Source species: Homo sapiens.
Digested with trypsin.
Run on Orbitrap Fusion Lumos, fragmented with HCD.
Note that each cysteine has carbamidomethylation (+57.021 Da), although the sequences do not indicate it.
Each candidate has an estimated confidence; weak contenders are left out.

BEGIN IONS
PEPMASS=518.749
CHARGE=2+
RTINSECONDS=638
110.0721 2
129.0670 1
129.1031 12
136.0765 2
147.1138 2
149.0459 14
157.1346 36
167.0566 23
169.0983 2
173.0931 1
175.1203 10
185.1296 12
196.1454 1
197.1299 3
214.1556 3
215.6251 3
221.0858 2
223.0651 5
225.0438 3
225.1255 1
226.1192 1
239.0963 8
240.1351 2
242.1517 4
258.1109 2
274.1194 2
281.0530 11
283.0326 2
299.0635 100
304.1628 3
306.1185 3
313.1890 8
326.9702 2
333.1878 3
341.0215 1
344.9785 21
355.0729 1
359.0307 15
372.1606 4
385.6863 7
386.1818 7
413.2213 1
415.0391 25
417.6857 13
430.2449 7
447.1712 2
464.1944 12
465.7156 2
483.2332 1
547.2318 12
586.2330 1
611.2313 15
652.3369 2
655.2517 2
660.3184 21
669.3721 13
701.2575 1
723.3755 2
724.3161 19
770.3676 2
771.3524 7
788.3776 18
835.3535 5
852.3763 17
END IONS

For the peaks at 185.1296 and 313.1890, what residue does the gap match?
The spacing comes out at 128.0594. That corresponds to glutamine (Q), residue mass 128.0586.

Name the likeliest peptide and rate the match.
ALQIM(ox)CER
Confidence in the match: 0.99

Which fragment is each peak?
157.1346 = a2; 175.1203 = y1; 185.1296 = b2; 274.1194 = y4-64(2+); 304.1628 = y2; 306.1185 = y4(2+); 313.1890 = b3; 417.6857 = y6-18(2+); 447.1712 = y3-17; 464.1944 = y3; 483.2332 = y7(2+); 547.2318 = y4-64; 611.2313 = y4; 660.3184 = y5-64; 724.3161 = y5; 788.3776 = y6-64; 835.3535 = y6-17; 852.3763 = y6

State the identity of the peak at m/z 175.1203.
The annotation at m/z 175.1203 is y1, which stands for the last residue (R), charge 1+.

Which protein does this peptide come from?
Acyl-CoA dehydrogenase family member 11 (ACAD11, Q709F0), residues 646 to 653.